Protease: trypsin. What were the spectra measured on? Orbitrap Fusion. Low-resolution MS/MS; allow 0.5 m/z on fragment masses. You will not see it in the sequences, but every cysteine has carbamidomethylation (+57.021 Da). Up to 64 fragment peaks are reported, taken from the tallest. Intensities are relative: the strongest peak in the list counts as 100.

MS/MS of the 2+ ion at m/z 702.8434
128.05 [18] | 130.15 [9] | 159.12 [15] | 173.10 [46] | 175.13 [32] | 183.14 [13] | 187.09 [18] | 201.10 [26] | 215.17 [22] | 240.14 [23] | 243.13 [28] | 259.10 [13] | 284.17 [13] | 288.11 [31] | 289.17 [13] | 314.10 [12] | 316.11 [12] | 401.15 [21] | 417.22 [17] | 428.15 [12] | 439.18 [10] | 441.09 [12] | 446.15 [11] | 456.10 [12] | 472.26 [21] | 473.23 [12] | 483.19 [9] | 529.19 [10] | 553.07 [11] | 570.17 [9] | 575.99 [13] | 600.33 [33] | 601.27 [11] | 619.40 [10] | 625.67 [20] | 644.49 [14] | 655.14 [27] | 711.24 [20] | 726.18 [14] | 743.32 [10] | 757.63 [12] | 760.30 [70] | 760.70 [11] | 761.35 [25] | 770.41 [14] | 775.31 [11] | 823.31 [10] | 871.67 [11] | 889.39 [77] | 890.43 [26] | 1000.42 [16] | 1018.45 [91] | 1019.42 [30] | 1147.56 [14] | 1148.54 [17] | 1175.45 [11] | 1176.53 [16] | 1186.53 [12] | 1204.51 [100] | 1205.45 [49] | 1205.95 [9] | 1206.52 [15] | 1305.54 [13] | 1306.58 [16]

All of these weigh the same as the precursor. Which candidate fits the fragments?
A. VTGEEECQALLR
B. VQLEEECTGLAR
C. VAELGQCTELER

Best fit: A

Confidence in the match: 99%
Annotated peaks: a2 = 173.10 | y1 = 175.13 | b2-H2O = 183.14 | b2 = 201.10 | b3-H2O = 240.14 | y2 = 288.11 | y3 = 401.15 | y4 = 472.26 | y5 = 600.33 | y5 13C = 601.27 | y6-NH3 = 743.32 | y6 = 760.30 | y7 = 889.39 | y7 13C = 890.43 | y8-H2O = 1000.42 | y8 = 1018.45 | y8 13C = 1019.42 | y9 = 1147.56 | y10-H2O = 1186.53 | y10 = 1204.51 | y10 13C = 1205.45 | y11 = 1305.54